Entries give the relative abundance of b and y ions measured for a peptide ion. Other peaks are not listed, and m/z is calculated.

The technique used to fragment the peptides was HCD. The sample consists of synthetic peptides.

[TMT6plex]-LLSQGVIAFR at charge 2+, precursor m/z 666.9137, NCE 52
(175.119,92) = y(1);(322.187,12) = y(2);(343.254,100) = b(1);(393.224,11) = y(3);(456.338,59) = b(2);(506.309,8) = y(4);(543.370,41) = b(3);(605.377,2) = y(5);(662.398,6) = y(6);(671.429,36) = b(4);
(728.450,78) = b(5);(790.457,2) = y(7);(827.519,10) = b(6);(877.489,4) = y(8);(990.573,3) = y(9)

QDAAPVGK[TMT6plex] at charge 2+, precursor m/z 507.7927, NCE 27
(244.093,10) = b(2);(315.130,24) = b(3);(315.213,33) = y(4)^2;(350.731,5) = y(5)^2;(376.276,3) = y(1);(386.167,32) = b(4);(433.297,22) = y(2);(532.366,6) = y(3);(629.418,100) = y(4);(700.456,10) = y(5);
(771.493,7) = y(6);(886.520,2) = y(7)

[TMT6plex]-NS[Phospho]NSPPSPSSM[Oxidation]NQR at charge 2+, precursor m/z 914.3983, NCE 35
(175.119,41) = y(1);(303.178,20) = y(2);(344.213,85) = b(1);(417.220,19) = y(3);(511.211,25) = b(2);(625.254,12) = b(3);(712.286,85) = b(4);(835.373,42) = y(7);(906.392,31) = b(6);(993.424,13) = b(7);
(1019.457,19) = y(9);(1116.510,100) = y(10);(1203.542,19) = y(11);(1317.585,15) = y(12)

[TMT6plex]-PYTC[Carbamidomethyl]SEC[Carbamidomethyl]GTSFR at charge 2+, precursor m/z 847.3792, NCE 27
(175.119,76) = y(1);(322.187,18) = y(2);(490.286,62) = b(2);(567.289,22) = y(5);(591.334,55) = b(3);(727.319,100) = y(6);(751.365,34) = b(4);(856.362,23) = y(7);(943.394,31) = y(8);(967.439,99) = b(6);
(1103.424,29) = y(9);(1127.470,26) = b(7);(1184.491,17) = b(8);(1204.472,26) = y(10);(1367.536,24) = y(11);(1372.571,17) = b(10)